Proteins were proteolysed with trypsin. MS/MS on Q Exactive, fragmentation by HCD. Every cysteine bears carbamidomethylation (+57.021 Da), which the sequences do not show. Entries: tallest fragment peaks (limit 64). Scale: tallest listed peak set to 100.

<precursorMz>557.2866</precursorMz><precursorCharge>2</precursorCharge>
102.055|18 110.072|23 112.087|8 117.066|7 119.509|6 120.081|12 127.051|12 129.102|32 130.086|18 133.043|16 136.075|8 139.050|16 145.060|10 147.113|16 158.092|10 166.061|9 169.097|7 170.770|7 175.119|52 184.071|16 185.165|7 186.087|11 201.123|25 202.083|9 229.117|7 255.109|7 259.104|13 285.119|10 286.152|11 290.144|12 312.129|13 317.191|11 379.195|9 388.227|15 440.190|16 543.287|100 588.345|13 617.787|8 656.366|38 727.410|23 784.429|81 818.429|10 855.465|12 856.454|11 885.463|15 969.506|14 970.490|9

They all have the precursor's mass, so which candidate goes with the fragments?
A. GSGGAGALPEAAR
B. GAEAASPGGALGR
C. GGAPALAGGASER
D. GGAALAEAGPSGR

Answer: A

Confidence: 0.99
Interpreted peaks: 102.055 -> immonium E, 112.087 -> immonium R-NH3, 117.066 -> a2, 127.051 -> b2-H2O, 145.060 -> b2, 158.092 -> y1-NH3, 175.119 -> y1, 184.071 -> b3-H2O, 186.087 -> int(GGA), 202.083 -> b3, 259.104 -> b4, 312.129 -> b5-H2O, 317.191 -> y3, 440.190 -> b7-H2O, 543.287 -> y5, 656.366 -> y6, 727.410 -> y7, 784.429 -> y8, 855.465 -> y9, 969.506 -> y11